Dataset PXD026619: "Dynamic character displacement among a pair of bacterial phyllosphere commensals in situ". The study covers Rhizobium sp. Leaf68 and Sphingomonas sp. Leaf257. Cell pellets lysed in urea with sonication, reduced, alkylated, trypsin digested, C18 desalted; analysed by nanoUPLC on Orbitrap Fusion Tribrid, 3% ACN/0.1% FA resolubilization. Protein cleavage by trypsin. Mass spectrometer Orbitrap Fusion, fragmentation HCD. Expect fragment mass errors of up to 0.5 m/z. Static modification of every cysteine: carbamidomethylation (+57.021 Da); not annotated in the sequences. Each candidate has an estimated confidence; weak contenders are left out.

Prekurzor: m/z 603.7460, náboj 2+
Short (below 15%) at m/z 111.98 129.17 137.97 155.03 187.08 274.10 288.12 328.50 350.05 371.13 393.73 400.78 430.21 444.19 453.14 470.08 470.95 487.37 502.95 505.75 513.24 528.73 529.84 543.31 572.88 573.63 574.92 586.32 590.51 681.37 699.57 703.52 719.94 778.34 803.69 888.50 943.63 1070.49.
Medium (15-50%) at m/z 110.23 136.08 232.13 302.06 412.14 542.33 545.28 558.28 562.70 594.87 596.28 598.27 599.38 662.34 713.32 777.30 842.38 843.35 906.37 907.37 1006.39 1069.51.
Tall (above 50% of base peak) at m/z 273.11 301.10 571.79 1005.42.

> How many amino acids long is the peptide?
Residue count: 10.

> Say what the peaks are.
136.08 (immonium Y); 232.13 (y2); 273.11 (a2); 301.10 (b2); 412.14 (b3-H2O); 430.21 (b3); 545.28 (b4); 594.87 (precursor-H2O^2+); 662.34 (y6); 681.37 (b6-H2O); 777.30 (y7); 778.34 (y7 iso1); 906.37 (y8); 907.37 (y8 iso1); 1069.51 (y9); 1070.49 (y9 iso1)

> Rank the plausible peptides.
HYEDGPM[+15.9949]EGR (confidence 0.99)

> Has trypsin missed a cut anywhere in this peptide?
No missed cleavages.

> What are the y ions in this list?
y2, y6, y7, y8 and y9.

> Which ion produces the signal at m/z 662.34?
That's y6 at m/z 662.34, in other words the last 6 residues (GPMEGR), charge 1+.

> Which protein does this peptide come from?
DNA-directed RNA polymerase subunit beta' (rpoC, A0A147I2Q2, Sphingomonas sanguinis), residues 705 to 714.